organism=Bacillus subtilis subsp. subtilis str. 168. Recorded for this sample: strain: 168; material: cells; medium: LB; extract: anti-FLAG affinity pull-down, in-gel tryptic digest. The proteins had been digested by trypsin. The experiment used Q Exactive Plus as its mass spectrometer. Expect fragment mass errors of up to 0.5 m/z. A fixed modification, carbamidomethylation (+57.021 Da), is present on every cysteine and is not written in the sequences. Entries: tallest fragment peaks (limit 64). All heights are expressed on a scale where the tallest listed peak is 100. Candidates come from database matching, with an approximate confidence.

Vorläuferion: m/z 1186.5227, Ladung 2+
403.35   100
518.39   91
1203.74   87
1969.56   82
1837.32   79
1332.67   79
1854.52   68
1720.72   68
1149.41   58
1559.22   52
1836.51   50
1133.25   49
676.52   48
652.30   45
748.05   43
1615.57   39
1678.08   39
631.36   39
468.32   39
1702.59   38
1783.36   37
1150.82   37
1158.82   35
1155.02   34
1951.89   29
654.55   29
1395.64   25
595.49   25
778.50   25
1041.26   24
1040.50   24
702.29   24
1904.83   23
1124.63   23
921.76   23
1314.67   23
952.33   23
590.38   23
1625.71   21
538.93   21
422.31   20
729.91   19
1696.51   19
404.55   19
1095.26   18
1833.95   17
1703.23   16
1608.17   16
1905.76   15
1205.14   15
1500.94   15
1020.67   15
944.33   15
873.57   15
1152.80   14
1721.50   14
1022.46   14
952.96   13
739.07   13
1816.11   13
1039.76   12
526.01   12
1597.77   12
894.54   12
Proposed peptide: (-17.03)-QADGLALSGDEEPEETASADVER
Conf.: high, 99%
Runners-up: none in contention
PTMs: cyclisation to pyroglutamate on the N-terminus; Monoisotopic mass: 2371.0299 Da; Precursor error: +0.4 ppm; Intensity explained: 40%; Cleavages seen: 10 of 22; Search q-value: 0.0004; Taxon: Bacillus subtilis; Observed mass: 2371.031 Da; Residues whose order the peaks leave open: Q1-L5, S8-E11, P13-E14, E15-T16, S18-A19, V21-R23
Matched peaks:
403.35,y3+
404.55,y3+ iso1
468.32,b5+
518.39,y4+
652.30,b7+
676.52,y6+
778.50,b9-H2O+
894.54,b10-NH3+
952.96,y18++
1022.46,b11-H2O+
1040.50,b11+
1203.74,y11+
1314.67,y12-H2O+
1332.67,y12+
1395.64,b14+
1597.77,a16+
1625.71,b16+
1720.72,y16+
1833.95,y17+
1904.83,y18+
1905.76,y18+ iso1
1951.89,b20-H2O+